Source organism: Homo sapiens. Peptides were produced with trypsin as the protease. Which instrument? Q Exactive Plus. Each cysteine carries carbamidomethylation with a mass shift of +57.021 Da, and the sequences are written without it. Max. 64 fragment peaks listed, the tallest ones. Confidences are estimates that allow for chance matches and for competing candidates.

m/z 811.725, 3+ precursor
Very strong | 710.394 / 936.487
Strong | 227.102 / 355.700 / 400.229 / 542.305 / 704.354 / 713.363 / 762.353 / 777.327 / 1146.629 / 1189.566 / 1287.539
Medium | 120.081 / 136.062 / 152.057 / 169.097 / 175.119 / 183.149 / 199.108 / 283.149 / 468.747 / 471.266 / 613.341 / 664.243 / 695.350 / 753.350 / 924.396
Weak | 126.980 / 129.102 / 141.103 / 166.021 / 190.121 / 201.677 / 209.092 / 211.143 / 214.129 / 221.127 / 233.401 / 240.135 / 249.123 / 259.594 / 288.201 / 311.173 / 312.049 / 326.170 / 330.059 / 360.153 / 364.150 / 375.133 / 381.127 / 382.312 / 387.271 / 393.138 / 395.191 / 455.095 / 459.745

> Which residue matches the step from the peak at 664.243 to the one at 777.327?
The distance between the peaks is 113.084, which fits the residue mass of leucine or isoleucine (L/I), 113.084.

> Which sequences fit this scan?
RGS[+79.9663]GPEIFTFDPLPEPAAAPAGR - 99%

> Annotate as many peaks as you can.
120.08 imm. F
141.10 internal-PA-CO
169.10 internal-PA
175.12 y1
183.15 internal-PL-CO
199.11 internal-PE-CO
209.09 internal-PE-H2O
211.14 internal-PL
214.13 b2
221.13 internal-FT-CO
227.10 internal-PE
240.14 internal-PAA
249.12 internal-FT
259.59 b5-NH3++
283.15 b3-H3PO4
311.17 internal-PAAA
326.17 internal-DPL
355.70 y8++
360.15 internal-FDP
364.15 internal-TFD
381.13 b3
395.19 internal-PEPA
400.23 y4
459.75 y10-H2O++
468.75 y10++
471.27 y5
542.31 y6
613.34 y7
664.24 b6
710.39 y8
777.33 b7
924.40 b8
936.49 y10
1146.63 y12
1189.57 b11-H3PO4
1287.54 b11

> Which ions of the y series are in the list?
y1, y4, y5, y6, y7, y8, y10 and y12.